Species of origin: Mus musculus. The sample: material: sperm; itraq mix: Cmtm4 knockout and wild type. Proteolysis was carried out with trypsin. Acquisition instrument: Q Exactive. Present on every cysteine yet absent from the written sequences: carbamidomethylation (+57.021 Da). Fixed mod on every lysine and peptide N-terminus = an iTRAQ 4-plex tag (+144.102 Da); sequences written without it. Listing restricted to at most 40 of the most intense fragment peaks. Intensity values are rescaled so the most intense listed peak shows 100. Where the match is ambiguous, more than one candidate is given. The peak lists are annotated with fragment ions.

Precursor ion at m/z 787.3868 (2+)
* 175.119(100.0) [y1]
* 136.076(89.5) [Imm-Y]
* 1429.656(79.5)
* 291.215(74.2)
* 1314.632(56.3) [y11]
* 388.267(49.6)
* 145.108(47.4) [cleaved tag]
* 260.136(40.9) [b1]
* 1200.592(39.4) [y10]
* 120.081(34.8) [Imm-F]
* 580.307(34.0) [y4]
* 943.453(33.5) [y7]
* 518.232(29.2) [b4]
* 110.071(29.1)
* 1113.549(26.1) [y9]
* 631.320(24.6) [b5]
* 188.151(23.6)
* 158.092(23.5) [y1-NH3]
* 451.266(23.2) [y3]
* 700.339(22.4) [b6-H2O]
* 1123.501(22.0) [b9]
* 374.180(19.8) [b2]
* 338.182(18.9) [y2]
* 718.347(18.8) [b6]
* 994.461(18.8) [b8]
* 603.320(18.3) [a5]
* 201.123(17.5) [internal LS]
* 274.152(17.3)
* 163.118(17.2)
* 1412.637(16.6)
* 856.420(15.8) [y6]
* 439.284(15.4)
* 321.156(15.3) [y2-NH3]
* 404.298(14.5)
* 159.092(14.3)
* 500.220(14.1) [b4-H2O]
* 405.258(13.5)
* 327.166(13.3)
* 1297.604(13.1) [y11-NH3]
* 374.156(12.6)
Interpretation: N(+0.98)NSGLSFEELYR, 0.99
Calculated mass: 1572.7542 Da
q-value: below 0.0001
Neutral mass: 1572.759 Da